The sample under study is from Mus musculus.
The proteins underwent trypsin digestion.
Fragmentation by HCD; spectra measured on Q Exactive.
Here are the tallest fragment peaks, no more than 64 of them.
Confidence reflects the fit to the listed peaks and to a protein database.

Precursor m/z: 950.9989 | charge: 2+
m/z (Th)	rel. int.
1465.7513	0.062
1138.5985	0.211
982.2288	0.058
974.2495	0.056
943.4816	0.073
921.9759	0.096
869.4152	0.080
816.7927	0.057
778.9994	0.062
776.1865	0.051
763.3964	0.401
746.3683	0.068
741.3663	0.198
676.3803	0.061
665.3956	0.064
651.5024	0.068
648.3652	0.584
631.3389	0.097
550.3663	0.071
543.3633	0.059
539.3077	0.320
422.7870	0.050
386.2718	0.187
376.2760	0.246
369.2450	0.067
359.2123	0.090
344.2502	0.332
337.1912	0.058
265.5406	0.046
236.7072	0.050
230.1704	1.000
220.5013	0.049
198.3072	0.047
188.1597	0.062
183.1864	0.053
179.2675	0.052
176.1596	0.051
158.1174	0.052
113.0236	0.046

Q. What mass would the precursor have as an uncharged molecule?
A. The calculation (m/z − 1.00728) × 2 returns 1899.983 Da.

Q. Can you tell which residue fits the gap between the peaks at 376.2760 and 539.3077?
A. Gap of 163.0317 observed, consistent with residue mass 163.0303 for methionine (M) with dioxidation.

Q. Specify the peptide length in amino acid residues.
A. Length: 12 residues.

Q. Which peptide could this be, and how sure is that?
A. [+229.1629]-RFDDAVVQSDM[+31.9898]K[+229.1629] (fairly confident, 90%)

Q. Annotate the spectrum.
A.
- intact tag, 230.1704
- y1, 376.2760
- b1, 386.2718
- y2, 539.3077
- b3-NH3, 631.3389
- b3, 648.3652
- y4, 741.3663
- b4-NH3, 746.3683
- b4, 763.3964
- y8, 1138.5985

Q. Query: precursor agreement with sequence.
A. Calculated m/z 950.9956 implies an error of +3.5 ppm.